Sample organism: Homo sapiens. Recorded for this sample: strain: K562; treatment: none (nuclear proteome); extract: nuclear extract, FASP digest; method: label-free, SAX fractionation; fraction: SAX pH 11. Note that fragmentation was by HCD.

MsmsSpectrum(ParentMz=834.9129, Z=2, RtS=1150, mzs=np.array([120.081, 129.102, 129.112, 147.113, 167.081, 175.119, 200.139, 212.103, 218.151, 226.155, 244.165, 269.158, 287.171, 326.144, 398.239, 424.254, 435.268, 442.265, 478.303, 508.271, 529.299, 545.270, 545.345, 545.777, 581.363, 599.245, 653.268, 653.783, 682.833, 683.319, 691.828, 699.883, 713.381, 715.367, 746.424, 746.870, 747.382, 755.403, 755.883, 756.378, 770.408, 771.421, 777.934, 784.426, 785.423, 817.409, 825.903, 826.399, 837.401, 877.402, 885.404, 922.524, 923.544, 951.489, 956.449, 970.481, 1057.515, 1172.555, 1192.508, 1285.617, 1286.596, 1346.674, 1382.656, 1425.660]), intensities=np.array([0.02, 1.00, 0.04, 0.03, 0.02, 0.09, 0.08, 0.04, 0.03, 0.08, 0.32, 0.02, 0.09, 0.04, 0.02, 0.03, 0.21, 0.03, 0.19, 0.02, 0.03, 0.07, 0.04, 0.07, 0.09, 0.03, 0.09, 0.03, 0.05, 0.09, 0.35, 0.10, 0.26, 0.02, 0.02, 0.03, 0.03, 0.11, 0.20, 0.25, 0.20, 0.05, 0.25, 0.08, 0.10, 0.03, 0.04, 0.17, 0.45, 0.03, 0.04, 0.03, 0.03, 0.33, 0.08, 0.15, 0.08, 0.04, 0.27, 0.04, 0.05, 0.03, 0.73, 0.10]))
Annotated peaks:
y_1 +K 147.113
y_2 +P 244.165
y_4 +PT 442.265
y_5 +S 529.299
y_7 +PS 713.381
y_8 +A 784.426
y_10 +GE 970.481
y_11 +S 1057.515
y_13 +NN 1285.617
y_14 +P 1382.656
y_14²⁺ 691.828
y_15²⁺ +K 755.883
b_3 +SAK 287.171
b_9 885.404
b_10 +A 956.449
b_15 1425.660
y_1-H2O 129.102
y_2-H2O 226.155
y_4-H2O 424.254
y_14-H2O²⁺ 682.833
y_14-NH3²⁺ 683.319
y_15-H2O²⁺ 746.870
b_3-H2O 269.158
precursor-H2O²⁺ 825.903
precursor-NH3²⁺ 826.399
internal AK 200.139
internal PN 212.103
internal PNN 326.144
internal PNNSGE 599.245
y_15²⁺ M+1 756.378
Call: SAKPNNSGEAPSSPTPK (0.99)
Modifications: none
Chemical formula: C69H113N21O27
Monoisotopic mass: 1667.8115 Da
Error: -0.1 ppm
Matched intensity: 59%
Source protein: DNA ligase 3 (LIG3, P49916)
Protein positions: 230-246
Species: Homo sapiens
Precursor neutral mass: 1667.811 Da